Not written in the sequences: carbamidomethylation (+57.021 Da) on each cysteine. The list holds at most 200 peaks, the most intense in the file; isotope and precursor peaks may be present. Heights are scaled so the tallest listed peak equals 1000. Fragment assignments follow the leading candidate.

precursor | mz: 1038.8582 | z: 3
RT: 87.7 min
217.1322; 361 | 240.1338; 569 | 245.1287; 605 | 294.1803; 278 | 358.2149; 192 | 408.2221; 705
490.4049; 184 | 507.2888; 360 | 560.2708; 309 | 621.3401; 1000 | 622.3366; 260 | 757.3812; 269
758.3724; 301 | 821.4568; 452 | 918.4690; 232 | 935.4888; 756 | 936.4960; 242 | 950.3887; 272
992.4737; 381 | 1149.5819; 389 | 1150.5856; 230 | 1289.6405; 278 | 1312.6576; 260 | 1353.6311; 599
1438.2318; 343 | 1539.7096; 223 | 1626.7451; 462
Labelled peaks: 217.1322 (internal PF-CO), 245.1287 (internal PF), 294.1803 (y2), 408.2221 (y3), 507.2888 (y4), 560.2708 (internal PFISD), 621.3401 (y5), 757.3812 (b7-H2O), 758.3724 (b7-NH3), 821.4568 (y7), 918.4690 (y8-NH3), 935.4888 (y8), 936.4960 (y8 iso1), 992.4737 (y18++), 1149.5819 (y10), 1150.5856 (y10 iso1), 1289.6405 (y12-CH4SO), 1353.6311 (y12), 1539.7096 (y14), 1626.7451 (y15)
Proposed sequence: ATVEFNLASVVPFISDAGM[+15.9949]DVNTVNVNFK, fairly confident, 90%
PTMs: oxidation on M19
Molecular formula: C139H216N34O45S
Monoisotopic mass: 3113.5380 Da
Error: +4.8 ppm
Bond coverage: 11 of 28
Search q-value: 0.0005
Protein match: Uncharacterized protein (ASPBRDRAFT_193969, A0A1L9UUE7)
Species: Aspergillus brasiliensis

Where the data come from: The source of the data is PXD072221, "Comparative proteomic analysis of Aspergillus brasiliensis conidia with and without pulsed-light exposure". The biological material was derived from Aspergillus brasiliensis CBS 101740. Recorded for this sample: strain: CBS 101740; material: conidia; treatment: pulsed light; dose: 1.24 J/cm2. The sample was digested using trypsin. The instrument used was Q Exactive HF.